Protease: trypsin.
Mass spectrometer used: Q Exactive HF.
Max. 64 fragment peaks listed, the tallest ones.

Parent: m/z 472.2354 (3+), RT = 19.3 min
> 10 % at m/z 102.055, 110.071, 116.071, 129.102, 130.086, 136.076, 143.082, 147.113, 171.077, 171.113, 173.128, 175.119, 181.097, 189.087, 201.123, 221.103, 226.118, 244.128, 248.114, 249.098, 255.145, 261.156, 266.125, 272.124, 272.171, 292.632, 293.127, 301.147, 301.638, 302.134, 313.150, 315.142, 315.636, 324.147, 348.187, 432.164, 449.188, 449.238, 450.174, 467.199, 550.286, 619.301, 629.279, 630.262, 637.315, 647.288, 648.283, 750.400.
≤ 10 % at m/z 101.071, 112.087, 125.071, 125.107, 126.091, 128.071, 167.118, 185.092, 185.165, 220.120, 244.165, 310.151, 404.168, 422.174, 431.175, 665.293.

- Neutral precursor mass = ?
  By the relation M = (m/z − 1.00728) × 3, M is 1413.684 Da.

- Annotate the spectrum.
  - 101.07: a1
- 110.07: Imm-H
- 129.10: y1-H2O
- 130.09: y1-NH3
- 147.11: y1
- 171.08: internal ST-H2O
- 173.13: internal IS-CO
- 189.09: internal ST
- 201.12: internal IS
- 244.13: y2-NH3
- 248.11: b2-H2O
- 249.10: b2-NH3
- 261.16: y2
- 266.13: b2
- 313.15: internal NPT
- 324.15: b6-H2O^2+
- 348.19: y3
- 449.19: b4-H2O
- 449.24: y4
- 450.17: b4-NH3
- 467.20: b4
- 550.29: y5
- 619.30: y6-H2O
- 637.32: y6
- 647.29: b6-H2O
- 665.29: b6
- 750.40: y7

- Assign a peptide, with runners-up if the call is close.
  QHSNPTISTTSNK (prob. 99%)

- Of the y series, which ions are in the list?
  y1, y2, y3, y4, y5, y6 and y7.